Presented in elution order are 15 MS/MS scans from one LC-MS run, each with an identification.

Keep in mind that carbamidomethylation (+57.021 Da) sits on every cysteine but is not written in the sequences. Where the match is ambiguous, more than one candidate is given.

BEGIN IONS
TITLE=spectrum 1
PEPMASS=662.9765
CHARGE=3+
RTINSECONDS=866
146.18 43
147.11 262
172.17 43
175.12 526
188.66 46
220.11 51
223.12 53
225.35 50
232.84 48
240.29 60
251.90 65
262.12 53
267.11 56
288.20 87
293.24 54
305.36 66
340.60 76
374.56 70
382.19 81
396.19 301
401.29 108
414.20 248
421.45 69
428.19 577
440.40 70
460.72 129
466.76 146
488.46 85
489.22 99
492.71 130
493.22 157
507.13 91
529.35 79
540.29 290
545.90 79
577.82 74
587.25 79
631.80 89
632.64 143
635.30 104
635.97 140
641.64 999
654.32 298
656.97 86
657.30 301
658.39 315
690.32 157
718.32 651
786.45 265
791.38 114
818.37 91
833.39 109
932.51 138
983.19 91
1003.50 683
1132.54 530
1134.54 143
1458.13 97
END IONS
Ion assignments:
175.12 → y1 +R
288.20 → y2 +L
401.29 → y3 +I
529.35 → y4 +Q
658.39 → y5 +E
786.45 → y6 +Q
1003.50 → y8 +GC
1132.54 → y9 +E
635.30 → y10++ +H
718.32 → b6
428.19 → b7++ +H
492.71 → b8++ +E
833.39 → y14-H2O++
654.32 → b6-CH4SO
791.38 → b7-CH4SO
690.32 → a6
641.64 → precursor-CH4SO+++
656.97 → precursor-H2O+++
657.30 → precursor-NH3+++
267.11 → int HE
493.22 → b8++ isotope
Top hit: M[Oxidation]REEGVHEGCQEQILR
Est. probability: 0.99

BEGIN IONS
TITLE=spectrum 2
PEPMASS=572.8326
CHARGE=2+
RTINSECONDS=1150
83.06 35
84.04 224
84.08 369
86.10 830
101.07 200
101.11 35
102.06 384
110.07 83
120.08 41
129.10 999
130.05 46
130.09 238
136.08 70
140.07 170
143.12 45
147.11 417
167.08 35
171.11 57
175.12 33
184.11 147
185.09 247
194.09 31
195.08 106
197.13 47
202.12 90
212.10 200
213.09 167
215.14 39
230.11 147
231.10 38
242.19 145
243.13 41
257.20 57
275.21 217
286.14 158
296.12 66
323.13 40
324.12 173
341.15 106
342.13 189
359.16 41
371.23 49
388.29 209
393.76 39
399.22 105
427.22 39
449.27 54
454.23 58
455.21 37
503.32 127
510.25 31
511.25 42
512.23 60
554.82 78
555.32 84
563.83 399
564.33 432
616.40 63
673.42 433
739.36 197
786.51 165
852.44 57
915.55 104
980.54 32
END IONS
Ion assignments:
147.11 → y1 +K
275.21 → y2 +K
388.29 → y3 +L
503.32 → y4 +D
616.40 → y5 +L
673.42 → y6 +G
786.51 → y7 +L
393.76 → y7++
915.55 → y8 +E
230.11 → b2 +QT
359.16 → b3 +E
129.10 → y1-H2O
130.09 → y1-NH3
257.20 → y2-H2O
449.27 → y8-H2O++
212.10 → b2-H2O
213.09 → b2-NH3
341.15 → b3-H2O
342.13 → b3-NH3
454.23 → b4-H2O
455.21 → b4-NH3
511.25 → b5-H2O
512.23 → b5-NH3
739.36 → b7-H2O
852.44 → b8-H2O
980.54 → b9-H2O
101.07 → a1
202.12 → a2
563.83 → precursor-H2O++
143.12 → int LG-CO
171.11 → int LG
215.14 → int EL-CO
231.10 → int TE
242.19 → int LK
243.13 → int EL
286.14 → int GLD
399.22 → int LGLD
84.04 → Imm-E-H2O
84.08 → Imm-K-NH3
86.10 → Imm-L/I
101.11 → Imm-K
102.06 → Imm-E
564.33 → precursor-H2O++ isotope
Top hit: QTELGLDLKK
Est. probability: 0.99

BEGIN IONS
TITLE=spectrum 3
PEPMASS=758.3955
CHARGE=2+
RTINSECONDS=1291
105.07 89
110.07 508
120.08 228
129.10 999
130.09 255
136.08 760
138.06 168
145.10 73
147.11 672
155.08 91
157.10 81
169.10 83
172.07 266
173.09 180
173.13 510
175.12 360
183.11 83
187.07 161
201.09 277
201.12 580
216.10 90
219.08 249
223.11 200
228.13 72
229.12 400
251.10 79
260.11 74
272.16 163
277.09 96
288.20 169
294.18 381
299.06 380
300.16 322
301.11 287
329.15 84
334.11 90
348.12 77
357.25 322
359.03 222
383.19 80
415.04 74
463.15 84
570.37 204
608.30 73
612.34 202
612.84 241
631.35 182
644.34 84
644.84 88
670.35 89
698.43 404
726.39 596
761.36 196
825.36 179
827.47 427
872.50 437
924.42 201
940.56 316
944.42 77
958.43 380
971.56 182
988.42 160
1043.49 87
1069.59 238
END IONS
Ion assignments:
147.11 → y1 +K
357.25 → y3 +PL
570.37 → y5 +GR
698.43 → y6 +Q
827.47 → y7 +E
940.56 → y8 +L
1069.59 → y9 +E
644.34 → y11++ +AM[Oxidation]
229.12 → b2 +ID
300.16 → b3 +A
129.10 → y1-H2O
130.09 → y1-NH3
612.34 → y11-CH4SO++
383.19 → b4-CH4SO
201.12 → a2
272.16 → a3
726.39 → precursor-CH4SO++
334.11 → int DAM[Oxidation]
348.12 → int AM[Oxidation]E
463.15 → int DAM[Oxidation]E
612.84 → y11-CH4SO++ isotope
644.84 → y11++ isotope
Top hit: IDAM[Oxidation]ELEQGRPLK
Est. probability: 0.99

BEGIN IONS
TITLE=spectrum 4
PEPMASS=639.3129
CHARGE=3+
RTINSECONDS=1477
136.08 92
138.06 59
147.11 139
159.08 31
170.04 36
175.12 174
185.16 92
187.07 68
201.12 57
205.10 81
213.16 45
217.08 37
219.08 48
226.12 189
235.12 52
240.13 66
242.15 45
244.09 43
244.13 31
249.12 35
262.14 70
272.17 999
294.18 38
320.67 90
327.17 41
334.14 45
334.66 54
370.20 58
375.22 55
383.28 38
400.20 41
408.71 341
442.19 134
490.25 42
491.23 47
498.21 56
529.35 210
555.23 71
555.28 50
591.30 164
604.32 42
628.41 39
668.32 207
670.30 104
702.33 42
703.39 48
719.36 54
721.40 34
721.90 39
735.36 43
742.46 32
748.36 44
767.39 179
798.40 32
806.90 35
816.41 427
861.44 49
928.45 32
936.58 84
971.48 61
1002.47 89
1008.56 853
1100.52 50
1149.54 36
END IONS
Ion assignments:
147.11 → y1 +K
262.14 → y2 +D
375.22 → y3 +I
490.25 → y4 +D
591.30 → y5 +T
719.36 → y6 +Q
816.41 → y7 +P
408.71 → y7++
1002.47 → y9 +GE
1149.54 → y10 +F
219.08 → b2 +AM[Oxidation]
498.21 → b5 +AAH
555.23 → b6 +G
668.32 → b7 +I
334.66 → b7++
767.39 → b8 +V
971.48 → b10 +FG
1100.52 → b11 +E
244.13 → y2-H2O
702.33 → y6-NH3
798.40 → y7-H2O
400.20 → y7-NH3++
226.12 → b3-CH4SO
491.23 → b6-CH4SO
604.32 → b7-CH4SO
703.39 → b8-CH4SO
327.17 → int PQT
334.14 → int FGE
442.19 → int PQTD
555.28 → int PQTDI
670.30 → int PQTDID
Top hit: AM[Oxidation]AAHGIVFGEPQTDIDK
Est. probability: 0.99

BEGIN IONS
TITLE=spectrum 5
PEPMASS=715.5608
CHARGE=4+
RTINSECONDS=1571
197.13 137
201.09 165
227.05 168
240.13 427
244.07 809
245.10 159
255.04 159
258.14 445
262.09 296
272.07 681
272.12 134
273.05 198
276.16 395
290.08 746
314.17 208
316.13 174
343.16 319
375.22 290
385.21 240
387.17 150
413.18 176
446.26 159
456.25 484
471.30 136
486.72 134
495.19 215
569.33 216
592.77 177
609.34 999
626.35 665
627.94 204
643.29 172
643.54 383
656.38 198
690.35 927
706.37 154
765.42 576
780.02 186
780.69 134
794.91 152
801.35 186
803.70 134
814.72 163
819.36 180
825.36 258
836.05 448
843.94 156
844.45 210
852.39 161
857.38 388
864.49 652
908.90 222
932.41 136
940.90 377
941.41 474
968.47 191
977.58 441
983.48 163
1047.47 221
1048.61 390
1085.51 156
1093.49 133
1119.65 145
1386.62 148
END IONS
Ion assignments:
276.16 → y2 +EK
375.22 → y3 +V
446.26 → y4 +A
690.35 → y6 +PM[Oxidation]
1047.47 → y9 +NQD
592.77 → y10++ +H
801.35 → y20+++
857.38 → y22+++ +PA
643.29 → y22++++
290.08 → b2 +EC
258.14 → y2-H2O
626.35 → y6-CH4SO
983.48 → y9-CH4SO
272.07 → b2-H2O
262.09 → a2
240.13 → int PAA
316.13 → int PM[Oxidation]A
387.17 → int PAAM[Oxidation]
495.19 → int DHNQ
643.54 → y22++++ isotope
Top hit: ECPAAM[Oxidation]THAEFLWDHNQDPM[Oxidation]AVEK
Est. probability: 0.90

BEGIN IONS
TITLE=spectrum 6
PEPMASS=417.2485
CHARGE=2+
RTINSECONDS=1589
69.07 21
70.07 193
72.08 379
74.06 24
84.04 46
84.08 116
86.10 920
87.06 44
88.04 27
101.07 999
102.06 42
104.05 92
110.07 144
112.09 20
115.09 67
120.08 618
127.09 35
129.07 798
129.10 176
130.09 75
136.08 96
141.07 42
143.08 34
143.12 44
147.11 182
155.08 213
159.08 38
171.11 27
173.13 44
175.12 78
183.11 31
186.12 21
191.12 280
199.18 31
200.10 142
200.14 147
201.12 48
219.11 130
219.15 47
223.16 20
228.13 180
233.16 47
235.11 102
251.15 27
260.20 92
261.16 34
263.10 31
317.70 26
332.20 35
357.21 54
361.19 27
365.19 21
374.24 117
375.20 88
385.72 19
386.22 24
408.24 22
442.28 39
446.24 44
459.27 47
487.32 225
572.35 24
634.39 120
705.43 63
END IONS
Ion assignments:
147.11 → y1 +K
260.20 → y2 +I
374.24 → y3 +N
487.32 → y4 +L
634.39 → y5 +F
317.70 → y5++
705.43 → y6 +A
129.07 → b2 +GA
200.10 → b3 +A
129.10 → y1-H2O
130.09 → y1-NH3
357.21 → y3-NH3
101.07 → a2
408.24 → precursor-H2O++
115.09 → int AA-CO
143.08 → int AA
191.12 → int AF-CO
200.14 → int LN-CO
219.11 → int AF
228.13 → int LN
233.16 → int FL-CO
261.16 → int FL
332.20 → int AFL
375.20 → int FLN
446.24 → int AFLN
84.08 → Imm-K-NH3
86.10 → Imm-L/I
87.06 → Imm-N
120.08 → Imm-F
Top hit: GAAFLNIK
Est. probability: 0.99

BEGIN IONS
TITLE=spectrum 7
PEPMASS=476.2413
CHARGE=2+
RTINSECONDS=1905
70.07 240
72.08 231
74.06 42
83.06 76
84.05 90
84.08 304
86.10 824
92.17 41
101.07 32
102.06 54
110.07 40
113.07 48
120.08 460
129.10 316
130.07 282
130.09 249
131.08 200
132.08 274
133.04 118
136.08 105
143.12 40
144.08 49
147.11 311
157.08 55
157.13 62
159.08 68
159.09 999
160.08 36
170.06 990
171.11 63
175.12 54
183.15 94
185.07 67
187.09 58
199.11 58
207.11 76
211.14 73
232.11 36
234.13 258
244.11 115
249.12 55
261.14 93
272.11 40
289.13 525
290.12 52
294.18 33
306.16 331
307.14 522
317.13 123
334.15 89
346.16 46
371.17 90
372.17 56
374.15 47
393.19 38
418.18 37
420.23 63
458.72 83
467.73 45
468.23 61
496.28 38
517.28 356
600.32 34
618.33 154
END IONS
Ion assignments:
147.11 → y1 +K
307.14 → y2 +C
420.23 → y3 +L
517.28 → y4 +P
618.33 → y5 +T
334.15 → b2 +WF
129.10 → y1-H2O
130.09 → y1-NH3
289.13 → y2-H2O
290.12 → y2-NH3
600.32 → y5-H2O
306.16 → a2
467.73 → precursor-NH3++
171.11 → int TP-CO
183.15 → int PL-CO
199.11 → int TP
211.14 → int PL
249.12 → int FT
371.17 → int PLC
70.07 → Imm-P
74.06 → Imm-T
84.08 → Imm-K-NH3
86.10 → Imm-L/I
120.08 → Imm-F
133.04 → Imm-C(cam)
159.09 → Imm-W
Top hit: WFTPLCK
Est. probability: 0.99

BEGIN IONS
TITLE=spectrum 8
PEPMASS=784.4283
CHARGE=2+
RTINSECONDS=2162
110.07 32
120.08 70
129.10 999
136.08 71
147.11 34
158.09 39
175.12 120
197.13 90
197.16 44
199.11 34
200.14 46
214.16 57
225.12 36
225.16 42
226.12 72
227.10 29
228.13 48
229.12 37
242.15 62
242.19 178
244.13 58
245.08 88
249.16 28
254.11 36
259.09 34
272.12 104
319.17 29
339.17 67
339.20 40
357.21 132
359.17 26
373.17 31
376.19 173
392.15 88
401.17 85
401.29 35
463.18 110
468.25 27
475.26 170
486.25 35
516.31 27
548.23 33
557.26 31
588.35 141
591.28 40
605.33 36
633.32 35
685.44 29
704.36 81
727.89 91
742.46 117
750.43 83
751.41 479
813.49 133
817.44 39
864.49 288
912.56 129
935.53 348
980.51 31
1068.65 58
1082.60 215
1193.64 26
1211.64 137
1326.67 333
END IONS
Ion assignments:
175.12 → y1 +R
319.17 → y3 +SG
376.19 → y4 +G
475.26 → y5 +V
588.35 → y6 +I
751.41 → y7 +Y
864.49 → y8 +I
935.53 → y9 +A
1082.60 → y10 +F
1211.64 → y11 +E
1326.67 → y12 +D
727.89 → y13++ +K
242.19 → b2 +LK
357.21 → b3 +D
486.25 → b4 +E
633.32 → b5 +F
704.36 → b6 +A
817.44 → b7 +I
980.51 → b8 +Y
158.09 → y1-NH3
359.17 → y4-NH3
1193.64 → y11-H2O
225.16 → b2-NH3
339.20 → b3-H2O
468.25 → b4-H2O
605.33 → a5
244.13 → int KD
245.08 → int DE
373.17 → int KDE
392.15 → int DEF
463.18 → int DEFA
120.08 → Imm-F
136.08 → Imm-Y
Top hit: LKDEFAIYIVGSGR
Est. probability: 0.99

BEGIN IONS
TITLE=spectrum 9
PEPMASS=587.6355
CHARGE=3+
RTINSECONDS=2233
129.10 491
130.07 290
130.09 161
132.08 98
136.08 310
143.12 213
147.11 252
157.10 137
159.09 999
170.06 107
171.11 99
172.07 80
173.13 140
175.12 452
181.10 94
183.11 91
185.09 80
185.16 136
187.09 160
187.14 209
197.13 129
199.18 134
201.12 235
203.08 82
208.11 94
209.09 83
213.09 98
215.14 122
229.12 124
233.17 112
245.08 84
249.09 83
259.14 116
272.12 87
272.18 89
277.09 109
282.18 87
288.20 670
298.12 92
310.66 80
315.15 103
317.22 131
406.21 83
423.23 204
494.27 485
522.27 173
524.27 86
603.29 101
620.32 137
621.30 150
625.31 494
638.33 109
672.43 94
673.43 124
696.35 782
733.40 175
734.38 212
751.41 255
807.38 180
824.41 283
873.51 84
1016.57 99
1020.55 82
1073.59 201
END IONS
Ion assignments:
175.12 → y1 +R
423.23 → y3 +FT
494.27 → y4 +A
625.31 → y5 +M
696.35 → y6 +A
824.41 → y7 +Q
638.33 → b6
751.41 → b7 +L
259.14 → y2-NH3
406.21 → y3-NH3
807.38 → y7-NH3
620.32 → b6-H2O
621.30 → b6-NH3
310.66 → b6-H2O++
733.40 → b7-H2O
734.38 → b7-NH3
524.27 → b9-H2O++
187.14 → int LT-CO
197.13 → int LT-H2O
203.08 → int AM
215.14 → int LT
315.15 → int WQ
159.09 → Imm-W
Top hit: QLTHSALWQAMAFTR
Est. probability: 0.99

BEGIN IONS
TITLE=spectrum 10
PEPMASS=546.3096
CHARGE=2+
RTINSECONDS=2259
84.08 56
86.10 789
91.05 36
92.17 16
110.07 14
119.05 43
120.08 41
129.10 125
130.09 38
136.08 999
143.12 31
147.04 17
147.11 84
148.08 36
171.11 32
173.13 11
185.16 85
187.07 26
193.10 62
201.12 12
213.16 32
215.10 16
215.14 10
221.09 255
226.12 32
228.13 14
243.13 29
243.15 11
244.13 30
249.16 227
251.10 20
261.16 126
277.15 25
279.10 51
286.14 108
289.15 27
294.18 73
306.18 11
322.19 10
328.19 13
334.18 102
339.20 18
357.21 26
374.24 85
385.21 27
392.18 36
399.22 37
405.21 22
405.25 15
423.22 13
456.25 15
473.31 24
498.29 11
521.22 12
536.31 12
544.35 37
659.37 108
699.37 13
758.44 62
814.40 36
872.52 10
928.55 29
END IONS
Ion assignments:
147.11 → y1 +K
261.16 → y2 +N
374.24 → y3 +L
473.31 → y4 +V
544.35 → y5 +A
659.37 → y6 +D
758.44 → y7 +V
928.55 → y9 +GL
221.09 → b2 +YG
334.18 → b3 +L
129.10 → y1-H2O
130.09 → y1-NH3
243.15 → y2-H2O
244.13 → y2-NH3
357.21 → y3-NH3
193.10 → a2
306.18 → a3
143.12 → int GL-CO
171.11 → int GL
185.16 → int LV-CO
187.07 → int DA
213.16 → int LV
215.10 → int VD
228.13 → int LN
286.14 → int VDA
328.19 → int LVD
385.21 → int GLVD
399.22 → int LVDA
84.08 → Imm-K-NH3
86.10 → Imm-L/I
136.08 → Imm-Y
Top hit: YGLVDAVLNK
Est. probability: 0.99

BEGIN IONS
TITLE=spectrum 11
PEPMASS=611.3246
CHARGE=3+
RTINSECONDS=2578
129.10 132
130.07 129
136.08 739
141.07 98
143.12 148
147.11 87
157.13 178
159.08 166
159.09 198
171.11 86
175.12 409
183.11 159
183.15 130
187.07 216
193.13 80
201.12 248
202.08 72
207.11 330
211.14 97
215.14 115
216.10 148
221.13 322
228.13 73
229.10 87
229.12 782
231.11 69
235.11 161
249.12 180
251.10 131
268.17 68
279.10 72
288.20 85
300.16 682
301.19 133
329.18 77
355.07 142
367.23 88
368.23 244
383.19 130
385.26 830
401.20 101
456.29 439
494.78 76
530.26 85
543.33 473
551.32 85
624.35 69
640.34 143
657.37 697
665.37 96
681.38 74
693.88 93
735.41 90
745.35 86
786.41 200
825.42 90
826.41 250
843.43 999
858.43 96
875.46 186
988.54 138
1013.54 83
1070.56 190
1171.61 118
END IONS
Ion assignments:
175.12 → y1 +R
288.20 → y2 +I
385.26 → y3 +P
193.13 → y3++
456.29 → y4 +A
543.33 → y5 +S
657.37 → y6 +N
786.41 → y7 +E
843.43 → y8 +G
1013.54 → y10 +GI
1070.56 → y11 +G
1171.61 → y12 +T
229.12 → b2 +LD
300.16 → b3 +A
368.23 → y3-NH3
640.34 → y6-NH3
825.42 → y8-H2O
826.41 → y8-NH3
858.43 → b9-H2O
201.12 → a2
141.07 → int TG-H2O
143.12 → int GI-CO
159.08 → int TG
171.11 → int GI
183.15 → int PI-CO
187.07 → int DA
202.08 → int NS
211.14 → int PI
215.14 → int IT
216.10 → int TGG
221.13 → int TF-CO
228.13 → int GGI
231.11 → int TF-H2O
249.12 → int TF
329.18 → int TGGI
401.20 → int DAIT
Top hit: LDAITFTGGIGENSAPIR
Est. probability: 0.98

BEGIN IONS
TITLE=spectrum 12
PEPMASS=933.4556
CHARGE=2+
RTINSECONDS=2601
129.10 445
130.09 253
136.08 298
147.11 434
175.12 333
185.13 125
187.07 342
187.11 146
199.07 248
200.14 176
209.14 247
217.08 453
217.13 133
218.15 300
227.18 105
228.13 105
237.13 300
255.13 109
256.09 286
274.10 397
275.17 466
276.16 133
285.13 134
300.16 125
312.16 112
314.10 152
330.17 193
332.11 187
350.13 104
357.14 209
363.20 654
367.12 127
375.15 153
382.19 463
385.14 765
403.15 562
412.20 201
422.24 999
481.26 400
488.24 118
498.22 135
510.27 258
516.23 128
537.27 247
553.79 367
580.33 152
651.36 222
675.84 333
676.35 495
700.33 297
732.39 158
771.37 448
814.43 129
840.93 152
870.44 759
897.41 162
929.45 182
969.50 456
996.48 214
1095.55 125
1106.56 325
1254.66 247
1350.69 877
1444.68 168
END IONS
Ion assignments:
147.11 → y1 +K
218.15 → y2 +A
275.17 → y3 +G
422.24 → y4 +F
537.27 → y5 +D
700.33 → y6 +Y
771.37 → y7 +A
870.44 → y8 +V
969.50 → y9 +V
1106.56 → y10 +H
553.79 → y10++
1350.69 → y12 +PF
675.84 → y12++
732.39 → y13++ +L
187.07 → b2 +AD
274.10 → b3 +S
403.15 → b4 +E
516.23 → b5 +L
897.41 → b8 +PFH
996.48 → b9 +V
1095.55 → b10 +V
1444.68 → b13 +AYD
129.10 → y1-H2O
130.09 → y1-NH3
200.14 → y2-H2O
256.09 → b3-H2O
385.14 → b4-H2O
498.22 → b5-H2O
375.15 → a4
488.24 → a5
199.07 → int SE-H2O
209.14 → int HV-CO
217.08 → int SE
237.13 → int HV
285.13 → int FH
312.16 → int SEL-H2O
314.10 → int DSE-H2O
330.17 → int SEL
332.11 → int DSE
350.13 → int AYD
382.19 → int PFH
481.26 → int PFHV
580.33 → int PFHVV
651.36 → int PFHVVA
136.08 → Imm-Y
676.35 → y12++ isotope
Top hit: ADSELPFHVVAYDFGAK
Est. probability: 0.99

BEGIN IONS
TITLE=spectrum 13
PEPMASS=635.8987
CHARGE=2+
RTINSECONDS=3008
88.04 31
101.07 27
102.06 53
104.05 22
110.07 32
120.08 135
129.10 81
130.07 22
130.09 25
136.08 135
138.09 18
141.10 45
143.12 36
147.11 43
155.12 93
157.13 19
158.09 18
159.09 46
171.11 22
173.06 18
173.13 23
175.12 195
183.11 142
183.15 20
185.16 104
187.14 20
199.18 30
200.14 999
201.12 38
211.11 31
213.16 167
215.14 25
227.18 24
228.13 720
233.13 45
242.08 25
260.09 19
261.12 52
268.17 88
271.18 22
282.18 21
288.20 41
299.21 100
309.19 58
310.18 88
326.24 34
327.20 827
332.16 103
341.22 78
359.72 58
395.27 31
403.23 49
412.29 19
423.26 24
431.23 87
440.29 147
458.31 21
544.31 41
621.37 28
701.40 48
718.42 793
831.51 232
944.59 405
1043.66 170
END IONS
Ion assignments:
175.12 → y1 +R
288.20 → y2 +I
458.31 → y4 +AV
621.37 → y5 +Y
718.42 → y6 +P
359.72 → y6++
831.51 → y7 +I
944.59 → y8 +L
1043.66 → y9 +V
228.13 → b2 +NL
327.20 → b3 +V
440.29 → b4 +L
158.09 → y1-NH3
271.18 → y2-NH3
701.40 → y6-NH3
211.11 → b2-NH3
309.19 → b3-H2O
310.18 → b3-NH3
423.26 → b4-NH3
200.14 → a2
299.21 → a3
412.29 → a4
143.12 → int AV-CO
171.11 → int AV
185.16 → int LV-CO
199.18 → int LI-CO
213.16 → int LV
227.18 → int LI
233.13 → int PY-CO
261.12 → int PY
326.24 → int LVL
332.16 → int PYA
431.23 → int PYAV
544.31 → int PYAVI
136.08 → Imm-Y
Top hit: NLVLIPYAVIR
Est. probability: 0.99

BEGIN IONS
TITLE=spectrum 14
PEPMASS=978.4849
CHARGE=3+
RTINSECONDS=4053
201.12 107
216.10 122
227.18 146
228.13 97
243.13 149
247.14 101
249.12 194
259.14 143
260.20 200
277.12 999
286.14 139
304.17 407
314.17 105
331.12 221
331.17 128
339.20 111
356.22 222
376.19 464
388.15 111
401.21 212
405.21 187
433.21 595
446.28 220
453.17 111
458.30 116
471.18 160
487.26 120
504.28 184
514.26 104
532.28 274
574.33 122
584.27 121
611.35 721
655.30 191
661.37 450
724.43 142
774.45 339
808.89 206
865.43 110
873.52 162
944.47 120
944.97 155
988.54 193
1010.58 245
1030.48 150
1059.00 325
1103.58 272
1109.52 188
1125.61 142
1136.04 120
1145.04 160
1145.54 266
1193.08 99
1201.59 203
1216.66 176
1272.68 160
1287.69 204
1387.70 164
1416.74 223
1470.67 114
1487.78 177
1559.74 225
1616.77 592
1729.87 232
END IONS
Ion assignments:
260.20 → y2 +IK
446.28 → y3 +W
574.33 → y4 +Q
661.37 → y5 +S
774.45 → y6 +L
873.52 → y7 +V
1010.58 → y8 +H
1125.61 → y9 +D
1272.68 → y10 +F
1387.70 → y11 +D
1559.74 → y13 +GD
1616.77 → y14 +G
808.89 → y14++
1729.87 → y15 +L
865.43 → y15++
944.47 → y17++ +SA
1030.48 → y19++ +GD
1059.00 → y20++ +G
1109.52 → y21++ +T
1145.04 → y22++ +A
1201.59 → y23++ +L
304.17 → b3 +GVF
433.21 → b4 +E
532.28 → b5 +V
1136.04 → y22-H2O++
1193.08 → y23-NH3++
514.26 → b5-H2O
405.21 → a4
504.28 → a5
201.12 → int LS
216.10 → int SQ
228.13 → int LGG
247.14 → int VF
249.12 → int FE-CO
277.12 → int FE
331.12 → int TGGD
376.19 → int VFE
944.97 → y17++ isotope
1145.54 → y22++ isotope
Top hit: GVFEVLATGGDSALGGDDFDHVLSQWIK
Est. probability: 0.99

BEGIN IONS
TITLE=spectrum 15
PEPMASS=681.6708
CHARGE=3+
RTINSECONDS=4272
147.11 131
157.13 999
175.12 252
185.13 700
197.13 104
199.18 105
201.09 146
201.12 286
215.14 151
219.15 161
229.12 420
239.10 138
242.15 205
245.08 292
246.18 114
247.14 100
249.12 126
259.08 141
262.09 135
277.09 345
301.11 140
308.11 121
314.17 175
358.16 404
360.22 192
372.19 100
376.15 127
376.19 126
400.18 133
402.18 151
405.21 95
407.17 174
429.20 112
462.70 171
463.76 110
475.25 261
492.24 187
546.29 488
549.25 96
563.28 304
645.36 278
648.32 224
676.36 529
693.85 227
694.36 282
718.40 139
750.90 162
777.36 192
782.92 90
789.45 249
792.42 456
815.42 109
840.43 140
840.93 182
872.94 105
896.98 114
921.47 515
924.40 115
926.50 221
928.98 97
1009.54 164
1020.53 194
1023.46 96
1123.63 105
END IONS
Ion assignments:
147.11 → y1 +K
246.18 → y2 +V
360.22 → y3 +N
475.25 → y4 +D
546.29 → y5 +A
645.36 → y6 +V
792.42 → y7 +F
921.47 → y8 +E
1020.53 → y9 +V
242.15 → b2 +LQ
402.18 → b3 +C
549.25 → b4 +F
648.32 → b5 +V
777.36 → b6 +E
924.40 → b7 +M[Oxidation]
1023.46 → b8 +V
301.11 → int ADN
376.15 → int VEM[Oxidation]
376.19 → int FVE
400.18 → int VADN
407.17 → int CFV
Top hit: LQCFVEM[Oxidation]VVEFVADNVK
Est. probability: 0.99
Further peaks fit a co-eluting peptide: ALLDEIAELM[Oxidation]HILASTER [z=3] - y1 175.12, b2 185.13, y3 405.21, y4 492.24, y5 563.28, y6 676.36, y7 789.45, y8 926.50

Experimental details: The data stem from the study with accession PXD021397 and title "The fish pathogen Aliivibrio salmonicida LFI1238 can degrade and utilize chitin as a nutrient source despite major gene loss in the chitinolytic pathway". Organism(s): Aliivibrio salmonicida LFI1238. Sample conditions: strain: LFI1238; medium: minimal medium with 1% beta-chitin as sole carbon source; time: mid-exponential phase. Proteins were subjected to digestion with trypsin. These are HCD spectra acquired on Q Exactive.